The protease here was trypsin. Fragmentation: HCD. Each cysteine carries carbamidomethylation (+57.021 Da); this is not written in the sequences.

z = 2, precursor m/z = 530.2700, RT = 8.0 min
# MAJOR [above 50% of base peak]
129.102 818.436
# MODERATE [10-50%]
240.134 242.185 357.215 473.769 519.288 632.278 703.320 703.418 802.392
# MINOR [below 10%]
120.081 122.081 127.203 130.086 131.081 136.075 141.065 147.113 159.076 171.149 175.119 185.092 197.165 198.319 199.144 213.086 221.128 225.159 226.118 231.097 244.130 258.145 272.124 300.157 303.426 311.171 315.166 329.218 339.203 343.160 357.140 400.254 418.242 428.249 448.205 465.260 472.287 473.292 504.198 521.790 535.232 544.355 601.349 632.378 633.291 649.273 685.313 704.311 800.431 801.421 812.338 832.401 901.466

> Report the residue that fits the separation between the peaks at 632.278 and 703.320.
Gap 71.042: alanine (A), residue mass 71.037.

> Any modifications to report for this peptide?
No, nothing to report.

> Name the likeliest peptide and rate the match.
1. ASVVAPSGDEK: 98%

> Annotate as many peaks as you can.
- 129.102: y1-H2O
- 130.086: y1-NH3
- 131.081: a2
- 141.065: b2-H2O
- 147.113: y1
- 159.076: b2
- 240.134: b3-H2O
- 258.145: b3
- 329.218: a4
- 339.203: b4-H2O
- 343.160: y7-H2O++
- 357.140: internal-PSGD
- 357.215: b4
- 400.254: a5
- 428.249: b5
- 448.205: y4
- 535.232: y5
- 632.278: y6
- 685.313: y7-H2O
- 703.320: y7
- 802.392: y8
- 901.466: y9

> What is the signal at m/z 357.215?
m/z 357.215 = b4; the first 4 residues (ASVV), charge 1+.

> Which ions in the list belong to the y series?
y1, y4, y5, y6, y7, y8 and y9.

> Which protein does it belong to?
Filamin-A (Flna, A0A2B4S6V6), residues 2752 to 2762.